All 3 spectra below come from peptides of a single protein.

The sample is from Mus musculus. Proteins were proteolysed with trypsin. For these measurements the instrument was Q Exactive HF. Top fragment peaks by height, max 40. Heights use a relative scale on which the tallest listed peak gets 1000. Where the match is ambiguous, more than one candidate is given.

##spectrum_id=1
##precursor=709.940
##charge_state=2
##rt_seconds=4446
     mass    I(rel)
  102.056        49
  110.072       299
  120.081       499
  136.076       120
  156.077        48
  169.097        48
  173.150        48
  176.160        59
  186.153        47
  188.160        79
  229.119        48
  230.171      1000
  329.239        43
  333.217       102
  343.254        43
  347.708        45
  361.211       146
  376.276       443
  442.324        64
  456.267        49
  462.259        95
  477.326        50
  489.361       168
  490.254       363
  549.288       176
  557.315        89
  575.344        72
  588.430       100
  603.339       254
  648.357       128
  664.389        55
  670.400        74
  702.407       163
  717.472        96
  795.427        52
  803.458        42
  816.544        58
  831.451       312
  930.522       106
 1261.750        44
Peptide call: [TMT6plex]-MELVEVLK[TMT6plex] - 0.99
Peak assignments:
* 230.171 = tag ion
* 376.276 = y1
* 490.254 = b2
* 831.451 = b5
* 603.339 = b3
* 489.361 = y2
* 702.407 = b4
* 361.211 = b1
* 930.522 = b6
* 333.217 = a1
* 588.430 = y3
* 717.472 = y4
* 462.259 = a2
* 575.344 = a3
* 816.544 = y5
* 102.056 = immonium E
* 229.119 = int VE
* 803.458 = a5

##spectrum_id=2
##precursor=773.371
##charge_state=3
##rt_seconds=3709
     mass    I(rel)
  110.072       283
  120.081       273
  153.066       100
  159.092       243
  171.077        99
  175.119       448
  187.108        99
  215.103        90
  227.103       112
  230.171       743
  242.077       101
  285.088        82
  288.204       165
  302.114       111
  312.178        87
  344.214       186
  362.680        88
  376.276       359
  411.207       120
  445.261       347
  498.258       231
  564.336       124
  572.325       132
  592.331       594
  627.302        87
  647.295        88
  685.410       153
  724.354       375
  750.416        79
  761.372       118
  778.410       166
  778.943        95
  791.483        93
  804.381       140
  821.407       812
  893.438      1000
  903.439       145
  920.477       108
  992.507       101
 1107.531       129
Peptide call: [TMT6plex]-NTFWDVDGSM[Oxidation]VPPEWHR - 0.99
Peak assignments:
* 893.438 = b5
* 821.407 = y6
* 230.171 = tag ion
* 592.331 = b3
* 175.119 = y1
* 724.354 = y5
* 445.261 = b2
* 110.072 = immonium H
* 120.081 = immonium F
* 159.092 = immonium W
* 498.258 = y3
* 344.214 = b1
* 778.410 = b4
* 804.381 = y6-NH3
* 1107.531 = b7
* 564.336 = a3
* 411.207 = y6++
* 227.103 = int PE
* 302.114 = int WD
* 920.477 = y7
* 992.507 = b6
* 187.108 = int DV-CO
* 215.103 = int DV
* 647.295 = int PPEWH
* 362.680 = y5++
* 627.302 = y4
* 312.178 = y2
* 750.416 = a4

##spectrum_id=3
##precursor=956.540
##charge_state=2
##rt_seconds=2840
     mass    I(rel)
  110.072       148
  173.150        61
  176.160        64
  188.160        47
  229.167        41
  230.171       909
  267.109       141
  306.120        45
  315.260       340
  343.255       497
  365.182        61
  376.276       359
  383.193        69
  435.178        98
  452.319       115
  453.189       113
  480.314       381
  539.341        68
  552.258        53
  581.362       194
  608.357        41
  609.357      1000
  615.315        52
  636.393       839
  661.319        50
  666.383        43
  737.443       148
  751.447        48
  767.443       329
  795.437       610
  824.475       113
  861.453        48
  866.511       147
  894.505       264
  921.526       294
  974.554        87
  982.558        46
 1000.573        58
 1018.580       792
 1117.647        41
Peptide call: [TMT6plex]-IHEWVPPSTPYK[TMT6plex] - 0.99
Peak assignments:
* 609.357 = b3
* 230.171 = tag ion
* 636.393 = y3
* 1018.580 = y7
* 795.437 = b4
* 343.255 = b1
* 480.314 = b2
* 376.276 = y1
* 315.260 = a1
* 767.443 = a4
* 921.526 = y6
* 894.505 = b5
* 581.362 = a3
* 737.443 = y4
* 110.072 = immonium H
* 866.511 = a5
* 267.109 = int HE
* 452.319 = a2
* 453.189 = int HEW
* 824.475 = y5
* 435.178 = int HEW-H2O
* 383.193 = int PPST
* 539.341 = y2
* 1000.573 = y7-H2O
* 552.258 = int HEWV
* 1117.647 = y8

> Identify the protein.
NADH dehydrogenase [ubiquinone] 1 alpha subcomplex subunit 12 (Ndufa12, Q7TMF3).

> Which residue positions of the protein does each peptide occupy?
MELVEVLK (1-8), NTFWDVDGSMVPPEWHR (72-88), IHEWVPPSTPYK (134-145).

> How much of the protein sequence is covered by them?
They account for 37 of the protein's 145 residues (26%).